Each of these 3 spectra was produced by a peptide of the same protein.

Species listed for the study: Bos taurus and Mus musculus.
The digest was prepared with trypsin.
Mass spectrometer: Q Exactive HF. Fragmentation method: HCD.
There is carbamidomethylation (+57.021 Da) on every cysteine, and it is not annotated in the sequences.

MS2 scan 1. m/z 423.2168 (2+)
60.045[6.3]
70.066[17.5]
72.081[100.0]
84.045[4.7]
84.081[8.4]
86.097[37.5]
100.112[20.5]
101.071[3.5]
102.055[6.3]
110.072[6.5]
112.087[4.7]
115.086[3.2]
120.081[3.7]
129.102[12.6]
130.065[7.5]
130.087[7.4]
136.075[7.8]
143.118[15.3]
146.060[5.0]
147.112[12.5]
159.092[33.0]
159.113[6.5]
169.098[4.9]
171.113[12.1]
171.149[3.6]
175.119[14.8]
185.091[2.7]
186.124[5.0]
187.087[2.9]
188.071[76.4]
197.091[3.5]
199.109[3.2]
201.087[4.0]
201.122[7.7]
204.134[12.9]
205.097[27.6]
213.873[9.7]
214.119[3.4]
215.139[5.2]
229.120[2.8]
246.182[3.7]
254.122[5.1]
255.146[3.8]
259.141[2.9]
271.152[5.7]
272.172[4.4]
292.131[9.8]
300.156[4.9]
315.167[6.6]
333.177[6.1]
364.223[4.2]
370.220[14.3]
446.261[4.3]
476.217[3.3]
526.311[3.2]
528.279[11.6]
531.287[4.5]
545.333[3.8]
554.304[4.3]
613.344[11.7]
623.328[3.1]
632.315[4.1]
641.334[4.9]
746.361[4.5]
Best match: VNRPSSW, fairly confident
Identified fragments:
205.097: y1
292.131: y2
476.217: y4
632.315: y5
746.361: y6
214.119: b2
370.220: b3
554.304: b5
641.334: b6
187.087: y1-H2O
197.091: b2-NH3
623.328: b6-H2O
186.124: a2
526.311: a5
613.344: a6
60.045: imm S
70.066: imm P
72.081: imm V
112.087: imm R-NH3
159.092: imm W

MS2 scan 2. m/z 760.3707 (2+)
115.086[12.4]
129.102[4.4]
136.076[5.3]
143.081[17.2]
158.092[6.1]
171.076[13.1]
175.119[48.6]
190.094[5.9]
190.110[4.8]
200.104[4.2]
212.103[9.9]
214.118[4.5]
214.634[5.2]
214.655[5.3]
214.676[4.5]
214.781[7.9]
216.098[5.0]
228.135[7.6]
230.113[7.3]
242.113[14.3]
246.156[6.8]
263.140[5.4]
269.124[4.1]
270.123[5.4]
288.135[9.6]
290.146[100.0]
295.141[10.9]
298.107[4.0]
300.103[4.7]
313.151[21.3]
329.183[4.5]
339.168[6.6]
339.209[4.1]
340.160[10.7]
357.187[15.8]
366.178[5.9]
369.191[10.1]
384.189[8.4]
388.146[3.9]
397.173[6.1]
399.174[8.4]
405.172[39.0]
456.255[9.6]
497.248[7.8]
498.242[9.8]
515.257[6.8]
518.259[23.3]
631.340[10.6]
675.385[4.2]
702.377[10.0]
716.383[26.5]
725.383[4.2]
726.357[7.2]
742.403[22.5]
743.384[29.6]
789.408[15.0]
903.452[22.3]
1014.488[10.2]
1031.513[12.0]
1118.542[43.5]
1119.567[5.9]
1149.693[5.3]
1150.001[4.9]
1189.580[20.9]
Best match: AASTASQNSAIIN[Deamidated]DR, confident
Identified fragments:
175.119: y1
290.146: y2
405.172: y3
518.259: y4
631.340: y5
702.377: y6
789.408: y7
903.452: y8
1031.513: y9
1118.542: y10
1189.580: y11
143.081: b2
230.113: b3
158.092: y1-NH3
388.146: y3-NH3
1014.488: y9-NH3
212.103: b3-H2O
313.151: b4-H2O
384.189: b5-H2O
115.086: a2
216.098: internal SQ

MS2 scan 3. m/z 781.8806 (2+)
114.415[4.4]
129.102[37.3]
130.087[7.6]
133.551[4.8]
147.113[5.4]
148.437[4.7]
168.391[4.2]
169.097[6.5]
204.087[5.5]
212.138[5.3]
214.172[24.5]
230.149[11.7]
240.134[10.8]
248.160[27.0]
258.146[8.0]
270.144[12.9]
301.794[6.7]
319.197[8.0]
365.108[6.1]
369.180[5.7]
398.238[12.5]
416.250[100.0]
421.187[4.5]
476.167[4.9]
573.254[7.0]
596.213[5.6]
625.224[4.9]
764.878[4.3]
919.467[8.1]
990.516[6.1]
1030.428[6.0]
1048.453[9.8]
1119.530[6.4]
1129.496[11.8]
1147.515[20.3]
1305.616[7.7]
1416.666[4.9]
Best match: KEEGEATN[Deamidated]STVPATK, fairly confident
Identified fragments:
147.113: y1
248.160: y2
319.197: y3
416.250: y4
919.467: y9
990.516: y10
1305.616: y13
258.146: b2
573.254: b5
1048.453: b10
1147.515: b11
1416.666: b14
129.102: y1-H2O
130.087: y1-NH3
398.238: y4-H2O
240.134: b2-H2O
369.180: b3-H2O
1030.428: b10-H2O
1129.496: b11-H2O
230.149: a2
169.097: internal PA
270.144: internal PAT

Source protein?
Cyclic nucleotide-gated channel beta-1 (Cngb1, E1AZ71, Mus musculus).

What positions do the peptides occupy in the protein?
VNRPSSW (127-133), KEEGEATNSTVPATK (524-538), AASTASQNSAIINDR (629-643).

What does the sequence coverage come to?
They cover 37 of 1325 residues (3%).